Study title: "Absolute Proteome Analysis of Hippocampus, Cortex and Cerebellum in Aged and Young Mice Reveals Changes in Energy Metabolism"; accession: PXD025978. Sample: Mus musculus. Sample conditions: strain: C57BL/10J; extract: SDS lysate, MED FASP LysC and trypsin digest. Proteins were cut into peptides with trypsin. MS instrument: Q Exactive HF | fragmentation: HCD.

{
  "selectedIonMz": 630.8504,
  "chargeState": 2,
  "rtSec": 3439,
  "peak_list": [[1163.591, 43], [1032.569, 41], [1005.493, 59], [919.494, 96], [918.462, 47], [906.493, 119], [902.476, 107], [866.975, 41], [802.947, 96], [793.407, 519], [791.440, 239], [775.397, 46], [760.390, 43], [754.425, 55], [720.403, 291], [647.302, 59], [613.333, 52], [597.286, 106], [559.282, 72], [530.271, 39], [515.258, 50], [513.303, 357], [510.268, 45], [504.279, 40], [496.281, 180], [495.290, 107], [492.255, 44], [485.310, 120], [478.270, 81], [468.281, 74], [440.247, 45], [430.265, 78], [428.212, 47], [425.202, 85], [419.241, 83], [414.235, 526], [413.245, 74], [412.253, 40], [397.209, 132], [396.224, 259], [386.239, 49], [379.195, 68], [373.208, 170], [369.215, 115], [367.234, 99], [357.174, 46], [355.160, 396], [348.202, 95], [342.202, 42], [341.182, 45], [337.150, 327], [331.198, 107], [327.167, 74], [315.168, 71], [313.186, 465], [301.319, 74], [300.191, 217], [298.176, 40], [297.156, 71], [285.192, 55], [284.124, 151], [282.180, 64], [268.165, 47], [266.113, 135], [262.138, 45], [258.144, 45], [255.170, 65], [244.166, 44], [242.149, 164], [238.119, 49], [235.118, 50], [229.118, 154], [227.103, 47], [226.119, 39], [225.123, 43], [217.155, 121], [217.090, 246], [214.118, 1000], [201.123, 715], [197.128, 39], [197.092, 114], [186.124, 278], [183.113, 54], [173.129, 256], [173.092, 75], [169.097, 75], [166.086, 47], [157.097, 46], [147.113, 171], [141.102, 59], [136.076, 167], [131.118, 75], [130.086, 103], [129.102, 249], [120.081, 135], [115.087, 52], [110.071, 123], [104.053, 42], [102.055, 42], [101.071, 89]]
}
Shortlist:
1. LDIQAPLHPEK: 0.99
Formula: C57H93N15O17 | Error: -0.9 ppm | Bonds covered: 7 of 10 | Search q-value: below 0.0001 | Organism: Mus musculus | Measured neutral mass: 1259.686 Da | Residues the ladder does not order: L1-D2, P6-L7, P9-E10
Peaks accounted for: 201.123 -> a2, 313.186 -> int. IQA, 720.403 -> y6, 396.224 -> y7^2, 129.102 -> y1-18, 791.440 -> y7, 147.113 -> y1, 373.208 -> y3, 229.118 -> b2, 110.071 -> immonium H, 902.476 -> y8-17, 130.086 -> y1-17, 919.494 -> y8, 348.202 -> int. PLH, 101.071 -> immonium Q, 419.241 -> int. APLH, 297.156 -> int. QAP, 282.180 -> int. APL, 428.212 -> int. DIQA, 357.174 -> int. DIQ, 510.268 -> y4, 258.144 -> y2-18, 492.255 -> y4-18, 342.202 -> b3, 102.055 -> immonium E